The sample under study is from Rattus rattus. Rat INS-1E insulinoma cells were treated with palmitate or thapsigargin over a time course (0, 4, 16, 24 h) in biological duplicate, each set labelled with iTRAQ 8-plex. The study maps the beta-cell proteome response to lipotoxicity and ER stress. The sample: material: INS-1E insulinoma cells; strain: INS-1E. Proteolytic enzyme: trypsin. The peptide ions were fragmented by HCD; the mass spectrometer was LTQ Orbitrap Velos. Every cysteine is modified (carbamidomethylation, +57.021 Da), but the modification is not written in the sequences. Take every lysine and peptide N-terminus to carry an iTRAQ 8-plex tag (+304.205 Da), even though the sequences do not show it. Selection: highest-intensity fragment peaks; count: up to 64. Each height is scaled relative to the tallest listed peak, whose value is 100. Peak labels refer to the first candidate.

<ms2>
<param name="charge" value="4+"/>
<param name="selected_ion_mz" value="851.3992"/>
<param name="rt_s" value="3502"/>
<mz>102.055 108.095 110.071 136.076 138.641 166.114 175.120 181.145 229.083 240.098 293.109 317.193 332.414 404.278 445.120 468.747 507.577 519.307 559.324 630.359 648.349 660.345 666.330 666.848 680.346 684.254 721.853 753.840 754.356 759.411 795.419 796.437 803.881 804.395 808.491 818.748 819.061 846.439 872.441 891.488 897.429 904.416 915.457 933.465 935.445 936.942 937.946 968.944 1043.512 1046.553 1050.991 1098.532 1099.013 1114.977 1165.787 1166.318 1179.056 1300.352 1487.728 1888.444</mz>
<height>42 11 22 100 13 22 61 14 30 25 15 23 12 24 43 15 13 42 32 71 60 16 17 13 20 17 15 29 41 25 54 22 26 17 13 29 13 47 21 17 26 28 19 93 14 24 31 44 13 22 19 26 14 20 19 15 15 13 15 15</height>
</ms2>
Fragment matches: {"175.120": "y1 +R", "317.193": "y3 +AA", "559.324": "y5 +LE", "630.359": "y6 +A", "759.411": "y7 +E", "846.439": "y8 +S", "933.465": "y9 +S", "1046.553": "y10 +L", "404.278": "b1 +V", "519.307": "b2 +D", "648.349": "b3 +E", "795.419": "b4 +F", "680.346": "b9 2+", "753.840": "b10 2+ +M[Oxidation]", "904.416": "b13 2+ +VSD", "968.944": "b14 2+ +E", "1114.977": "b16 2+ +YE", "1179.056": "b17 2+ +Q", "915.457": "y9-H2O", "293.109": "internal EY", "102.055": "imm(E)", "110.071": "imm(H)", "136.076": "imm(Y)"}
Peptide call: VDEFPLCGHM[Oxidation]VSDEYEQLSSEALEAAR
Estimated probability: 99%
PTMs: oxidation on M10
Formula: C138[13C]7H224N37[15N]O52S2
Monoisotopic mass: 3401.5698 Da
Precursor mass error: -0.6 ppm
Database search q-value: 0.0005
Measured neutral mass: 3401.568 Da
Order not shown by the fragments: P5-H9, V11-D13, Y15-E16, L23-E24